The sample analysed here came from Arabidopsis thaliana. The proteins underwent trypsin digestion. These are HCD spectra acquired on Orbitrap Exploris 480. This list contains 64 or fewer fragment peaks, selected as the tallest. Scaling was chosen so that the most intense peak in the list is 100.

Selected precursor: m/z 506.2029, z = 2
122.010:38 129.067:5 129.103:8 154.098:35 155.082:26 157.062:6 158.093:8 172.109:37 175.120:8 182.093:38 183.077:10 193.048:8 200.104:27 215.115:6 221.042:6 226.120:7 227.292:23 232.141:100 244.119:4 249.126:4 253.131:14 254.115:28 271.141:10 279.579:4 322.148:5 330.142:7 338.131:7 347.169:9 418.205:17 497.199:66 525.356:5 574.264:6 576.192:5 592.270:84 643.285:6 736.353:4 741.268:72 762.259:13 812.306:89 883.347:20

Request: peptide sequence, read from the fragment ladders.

A precursor at m/z 506.2029 with charge 2+ means a neutral mass of 1010.391 Da.

y series, C-terminal residue first, counted from water plus a proton (19.018):
y1 175.120: +156.102 = R
y2 232.141: +57.021 = G
y3 347.169: +115.028 = D
y4 418.205: +71.036 = A
y6 592.270: +174.065 = a gap consistent with S + S
y7 741.268: +148.998 = C(+45.99)
y8 812.306: +71.038 = A
y9 883.347: +71.041 = A
Beyond the last y ion, up to the whole peptide (MH+): 128.05 = Q

Here is the b series, read from the N-terminus and starting from a proton (1.007):
b2 200.104: +199.097 = a mass that would fit A + Q
b3 271.141: +71.037 = A

So far the sequence reads QAAC(mmts)<174.065>ADGR, with masses in place of the unread parts.

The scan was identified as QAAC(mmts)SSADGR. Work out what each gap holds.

The gap of 174.065 is SS, calculated 174.064.
Peptide mass: 1010.391 Da (calculated).

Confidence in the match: 99%
Assignments:
158.093 y1-17
172.109 a2
175.120 y1
182.093 b2-18
183.077 b2-17
193.048 int AC(mmts)-28
200.104 b2
215.115 y2-17
221.042 int AC(mmts)
232.141 y2
244.119 y5-18(2+)
253.131 b3-18
254.115 b3-17
271.141 b3
330.142 y3-17
347.169 y3
418.205 y4
497.199 p-18(2+)
574.264 y6-18
576.192 b6-18
592.270 y6
741.268 y7
762.259 b8-18
812.306 y8
883.347 y9